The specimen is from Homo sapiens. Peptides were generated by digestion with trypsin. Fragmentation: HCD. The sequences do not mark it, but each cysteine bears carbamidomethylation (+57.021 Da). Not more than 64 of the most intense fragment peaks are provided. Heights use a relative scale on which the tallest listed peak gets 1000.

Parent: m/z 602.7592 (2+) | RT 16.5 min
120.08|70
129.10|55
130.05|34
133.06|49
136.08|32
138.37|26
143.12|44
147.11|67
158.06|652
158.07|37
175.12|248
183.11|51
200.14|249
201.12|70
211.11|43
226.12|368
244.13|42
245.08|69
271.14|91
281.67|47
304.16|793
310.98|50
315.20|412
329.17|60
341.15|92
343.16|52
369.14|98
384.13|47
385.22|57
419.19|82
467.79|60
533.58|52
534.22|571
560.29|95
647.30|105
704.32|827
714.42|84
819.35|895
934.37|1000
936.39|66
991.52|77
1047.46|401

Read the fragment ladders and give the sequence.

Precursor record: m/z 602.7592 | charge 2+ | neutral mass 1203.504 Da.

y series, C-terminal residue first, counted from water plus a proton (19.018):
y1 175.12: +156.10 = R
y2 304.16: +129.04 = E
y3 419.19: +115.03 = D
y4 534.22: +115.03 = D
y5 647.30: +113.08 = L/I
y6 704.32: +57.02 = G
y7 819.35: +115.03 = D
y8 934.37: +115.02 = D
y9 1047.46: +113.09 = L/I
MH+ exceeds the last y ion by 157.05, corresponding to N with the terminal +43.01

With a proton (1.007) as the starting point, the b ladder from the N-terminus reads:
b1 158.06: +157.05 = N with the terminal +43.01
b2 271.14: +113.08 = L/I

The peptide comes out as [Carbamyl]-NLDDGIDDER, calculated mass 1203.500 Da. The ladders do not distinguish L from I.

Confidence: 99%
Peak assignments: 175.12 [y(1)]; 304.16 [y(2)]; 419.19 [y(3)]; 534.22 [y(4)]; 647.30 [y(5)]; 704.32 [y(6)]; 819.35 [y(7)]; 934.37 [y(8)]; 1047.46 [y(9)]; 158.06 [b(1)]; 271.14 [b(2)]; 369.14 [b(3)-NH3]; 245.08 [int DE]